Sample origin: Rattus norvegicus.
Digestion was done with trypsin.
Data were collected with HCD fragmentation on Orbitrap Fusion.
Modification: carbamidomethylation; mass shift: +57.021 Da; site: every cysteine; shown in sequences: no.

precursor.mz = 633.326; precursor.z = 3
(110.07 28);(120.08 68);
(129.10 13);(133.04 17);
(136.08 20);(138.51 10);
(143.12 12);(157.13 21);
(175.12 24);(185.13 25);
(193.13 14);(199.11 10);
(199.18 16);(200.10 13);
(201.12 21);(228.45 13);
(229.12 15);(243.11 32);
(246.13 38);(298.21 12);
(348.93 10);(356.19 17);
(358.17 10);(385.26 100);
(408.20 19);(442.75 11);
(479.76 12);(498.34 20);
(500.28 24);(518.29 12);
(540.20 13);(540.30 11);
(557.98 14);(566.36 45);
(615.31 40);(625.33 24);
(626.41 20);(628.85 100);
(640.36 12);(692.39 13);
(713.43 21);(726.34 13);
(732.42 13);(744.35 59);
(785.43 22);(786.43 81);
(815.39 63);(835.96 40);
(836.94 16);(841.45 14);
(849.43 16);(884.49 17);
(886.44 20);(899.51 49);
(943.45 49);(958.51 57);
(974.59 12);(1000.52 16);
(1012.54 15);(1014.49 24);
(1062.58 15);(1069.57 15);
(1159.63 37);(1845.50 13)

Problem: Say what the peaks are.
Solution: 385.26 [y3]; 815.39 [y7]; 744.35 [y6]; 943.45 [y9]; 615.31 [y5]; 185.13 [b2]; 1014.49 [y10]; 500.28 [y4]; 175.12 [y1]; 785.43 [b7]; 157.13 [a2]; 886.44 [y8]; 408.20 [y7^2+]; 884.49 [b8]; 1012.54 [b10]; 193.13 [y3^2+]; 726.34 [y6-H2O]; 200.10 [AGA internal]; 298.21 [b3]

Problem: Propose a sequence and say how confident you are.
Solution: ALLQMVEVAGAAEDDPLR, probability 99%

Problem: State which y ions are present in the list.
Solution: y1, y3, y4, y5, y6, y7, y8, y9 and y10.

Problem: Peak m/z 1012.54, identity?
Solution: The peak at m/z 1012.54 belongs to b10, i.e. the first 10 residues (ALLQMVEVAG), charge 1+.

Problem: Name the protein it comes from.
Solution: Anion exchange protein 2 (Slc4a2, P23347), residues 656 to 673.

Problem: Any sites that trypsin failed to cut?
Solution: No site was missed.